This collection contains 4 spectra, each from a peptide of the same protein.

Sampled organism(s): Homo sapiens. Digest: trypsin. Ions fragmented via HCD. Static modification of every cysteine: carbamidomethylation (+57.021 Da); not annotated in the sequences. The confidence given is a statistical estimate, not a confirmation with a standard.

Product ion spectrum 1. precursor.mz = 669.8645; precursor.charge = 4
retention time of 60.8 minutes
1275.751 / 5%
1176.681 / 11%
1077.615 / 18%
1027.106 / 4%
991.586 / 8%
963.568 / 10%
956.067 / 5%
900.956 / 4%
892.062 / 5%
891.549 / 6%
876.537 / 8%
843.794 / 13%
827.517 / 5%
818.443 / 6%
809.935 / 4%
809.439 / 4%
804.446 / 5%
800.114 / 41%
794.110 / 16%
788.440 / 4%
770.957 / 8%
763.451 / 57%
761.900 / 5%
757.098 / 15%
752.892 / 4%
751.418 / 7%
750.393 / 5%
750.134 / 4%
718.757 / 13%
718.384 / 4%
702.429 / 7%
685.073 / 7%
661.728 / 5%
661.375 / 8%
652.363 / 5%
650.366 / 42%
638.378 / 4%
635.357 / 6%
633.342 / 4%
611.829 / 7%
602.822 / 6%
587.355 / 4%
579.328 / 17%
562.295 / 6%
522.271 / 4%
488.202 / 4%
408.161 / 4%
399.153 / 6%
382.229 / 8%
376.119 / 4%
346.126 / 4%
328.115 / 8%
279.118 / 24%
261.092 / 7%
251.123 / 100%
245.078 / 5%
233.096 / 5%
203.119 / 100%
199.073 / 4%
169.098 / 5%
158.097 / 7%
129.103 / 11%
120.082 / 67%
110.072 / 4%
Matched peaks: 579.328 y4, 650.366 y5, 763.451 y6, 382.229 y6^2+, 876.537 y7, 963.568 y8, 1077.615 y9, 1176.681 y10, 1275.751 y11, 638.378 y11^2+, 702.429 y12^2+, 770.957 y13^2+, 891.549 y15^2+, 956.067 y16^2+, 991.586 y17^2+, 1027.106 y18^2+, 685.073 y18^3+, 718.757 y19^3+, 757.098 y20^3+, 800.114 y21^3+, 843.794 y22^3+, 279.118 b2, 408.161 b3, 900.956 b16^2+, 129.103 y1-H2O, 633.342 y5-NH3, 251.123 a2, 233.096 internal-ME-CO, 245.078 internal-ED, 261.092 internal-ME, 328.115 internal-EDT-H2O, 346.126 internal-EDT, 376.119 internal-MED, 110.072 immonium H, 120.082 immonium F
Candidate sequences:
- FMEDTAAEKLHKVVNSILAFREK 99%

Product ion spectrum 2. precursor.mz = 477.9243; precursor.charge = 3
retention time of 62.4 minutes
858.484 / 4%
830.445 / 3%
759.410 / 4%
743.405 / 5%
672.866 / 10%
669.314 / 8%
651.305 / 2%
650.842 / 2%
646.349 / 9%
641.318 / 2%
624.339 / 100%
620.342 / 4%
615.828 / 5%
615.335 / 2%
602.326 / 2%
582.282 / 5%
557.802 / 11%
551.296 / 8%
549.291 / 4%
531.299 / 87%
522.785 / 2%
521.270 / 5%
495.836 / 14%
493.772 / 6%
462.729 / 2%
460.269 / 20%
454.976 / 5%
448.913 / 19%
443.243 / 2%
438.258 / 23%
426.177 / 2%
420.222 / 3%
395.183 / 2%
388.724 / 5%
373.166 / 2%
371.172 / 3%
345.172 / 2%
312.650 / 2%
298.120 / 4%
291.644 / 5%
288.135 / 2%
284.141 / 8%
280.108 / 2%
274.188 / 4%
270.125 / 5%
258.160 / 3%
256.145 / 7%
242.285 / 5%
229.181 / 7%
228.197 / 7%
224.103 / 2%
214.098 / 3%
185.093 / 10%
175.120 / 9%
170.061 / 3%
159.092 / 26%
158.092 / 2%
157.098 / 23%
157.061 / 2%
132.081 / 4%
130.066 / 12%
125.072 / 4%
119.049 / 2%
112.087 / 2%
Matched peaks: 175.120 y1, 420.222 y4, 521.270 y5, 620.342 y6, 388.724 y7^2+, 438.258 y8^2+, 531.299 y9^2+, 624.339 y10^2+, 672.866 y11^2+, 448.913 y11^3+, 185.093 b2, 371.172 b3, 158.092 y1-NH3, 602.326 y6-H2O, 759.410 y7-NH3, 858.484 y8-NH3, 522.785 y9-NH3^2+, 615.335 y10-H2O^2+, 615.828 y10-NH3^2+, 157.098 a2, 256.145 internal-PW-CO, 284.141 internal-PW, 345.172 internal-WW-CO, 373.166 internal-WW, 112.087 immonium R-NH3, 159.092 immonium W
Candidate sequences:
- SPWWVRVTSTGR 99%

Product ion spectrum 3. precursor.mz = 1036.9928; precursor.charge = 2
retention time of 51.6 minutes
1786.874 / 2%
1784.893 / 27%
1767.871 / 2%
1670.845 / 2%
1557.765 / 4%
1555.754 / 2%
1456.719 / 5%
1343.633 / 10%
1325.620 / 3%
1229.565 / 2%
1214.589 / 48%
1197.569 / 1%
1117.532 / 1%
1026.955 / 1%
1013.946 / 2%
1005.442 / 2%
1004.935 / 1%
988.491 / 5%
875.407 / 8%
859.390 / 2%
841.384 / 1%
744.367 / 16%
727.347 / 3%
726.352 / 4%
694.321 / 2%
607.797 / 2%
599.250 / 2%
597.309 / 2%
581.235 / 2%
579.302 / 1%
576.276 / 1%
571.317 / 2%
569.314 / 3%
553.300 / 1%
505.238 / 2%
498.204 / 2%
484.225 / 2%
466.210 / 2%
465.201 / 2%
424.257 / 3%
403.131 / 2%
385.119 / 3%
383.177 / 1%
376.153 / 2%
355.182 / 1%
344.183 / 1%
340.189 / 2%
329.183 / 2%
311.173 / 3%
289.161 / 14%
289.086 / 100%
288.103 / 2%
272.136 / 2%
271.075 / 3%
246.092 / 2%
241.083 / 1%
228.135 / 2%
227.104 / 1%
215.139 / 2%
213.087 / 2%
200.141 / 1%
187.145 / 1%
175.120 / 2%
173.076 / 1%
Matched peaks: 175.120 y1, 289.161 y2, 505.238 y4, 576.276 y5, 744.367 y7, 875.407 y8, 988.491 y9, 1117.532 y10, 1214.589 y11, 607.797 y11^2+, 1343.633 y12, 1456.719 y13, 1557.765 y14, 1670.845 y15, 1784.893 y16, 289.086 b2, 403.131 b3, 859.390 b7, 272.136 y2-NH3, 726.352 y7-H2O, 727.347 y7-NH3, 1197.569 y11-NH3, 1325.620 y12-H2O, 1767.871 y16-NH3, 271.075 b2-H2O, 385.119 b3-H2O, 498.204 b4-H2O, 599.250 b5-H2O, 841.384 b7-H2O, 187.145 internal-LT-CO, 200.141 internal-NL-CO, 215.139 internal-LT, 227.104 internal-EP, 228.135 internal-NL, 246.092 internal-MN, 311.173 internal-NLT-H2O, 329.183 internal-NLT, 340.189 internal-LEP, 344.183 internal-TLE
Candidate sequences:
- (+42.01)-DMNLTLEPEIMPAATDNR 99%

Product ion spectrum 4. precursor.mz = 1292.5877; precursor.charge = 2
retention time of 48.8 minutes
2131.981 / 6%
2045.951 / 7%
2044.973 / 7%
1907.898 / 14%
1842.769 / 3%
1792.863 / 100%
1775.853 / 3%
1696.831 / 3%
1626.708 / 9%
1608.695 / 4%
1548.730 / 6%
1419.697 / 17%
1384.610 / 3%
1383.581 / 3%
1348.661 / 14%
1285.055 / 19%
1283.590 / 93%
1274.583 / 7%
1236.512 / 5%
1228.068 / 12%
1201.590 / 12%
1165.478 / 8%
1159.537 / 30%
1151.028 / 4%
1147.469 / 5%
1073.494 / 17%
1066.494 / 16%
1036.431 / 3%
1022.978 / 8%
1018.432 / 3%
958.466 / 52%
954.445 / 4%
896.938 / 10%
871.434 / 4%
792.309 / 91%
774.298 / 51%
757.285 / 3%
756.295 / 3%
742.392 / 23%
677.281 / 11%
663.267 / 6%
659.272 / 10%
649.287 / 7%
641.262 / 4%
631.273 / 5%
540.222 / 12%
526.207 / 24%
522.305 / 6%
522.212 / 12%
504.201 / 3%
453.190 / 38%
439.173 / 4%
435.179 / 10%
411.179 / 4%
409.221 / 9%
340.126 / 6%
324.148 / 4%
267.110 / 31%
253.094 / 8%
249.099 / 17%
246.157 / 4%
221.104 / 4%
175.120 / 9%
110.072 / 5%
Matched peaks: 175.120 y1, 246.157 y2, 409.221 y3, 522.305 y4, 742.392 y6, 871.434 y7, 958.466 y8, 1073.494 y9, 1201.590 y10, 1348.661 y11, 1419.697 y12, 1548.730 y13, 1792.863 y15, 896.938 y15^2+, 1907.898 y16, 954.445 y16^2+, 1022.978 y17^2+, 2131.981 y18, 1066.494 y18^2+, 1159.537 y19^2+, 1228.068 y20^2+, 267.110 b2, 453.190 b3, 540.222 b4, 677.281 b5, 792.309 b6, 1036.431 b8, 1165.478 b9, 1236.512 b10, 1383.581 b11, 1626.708 b13, 1842.769 b15, 1151.028 y19-NH3^2+, 249.099 b2-H2O, 435.179 b3-H2O, 522.212 b4-H2O, 659.272 b5-H2O, 774.298 b6-H2O, 1147.469 b9-H2O, 1608.695 b13-H2O, 649.287 a5, 1283.590 precursor-H2O^2+, 253.094 internal-HD, 324.148 internal-HW, 340.126 internal-SHD, 411.179 internal-HWS, 526.207 internal-WSHD, 110.072 immonium H
Candidate sequences:
- EHWSHDPFEAFKDSEGYIYAR 99%

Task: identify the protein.
Aminoacylase-1 (ACY1, Q03154).

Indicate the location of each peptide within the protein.
EHWSHDPFEAFKDSEGYIYAR (89-109), SPWWVRVTSTGR (192-203), FMEDTAAEKLHKVVNSILAFREK (210-232), DMNLTLEPEIMPAATDNR (333-350).

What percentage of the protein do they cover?
They cover 18% of the protein, 74 of its 408 residues.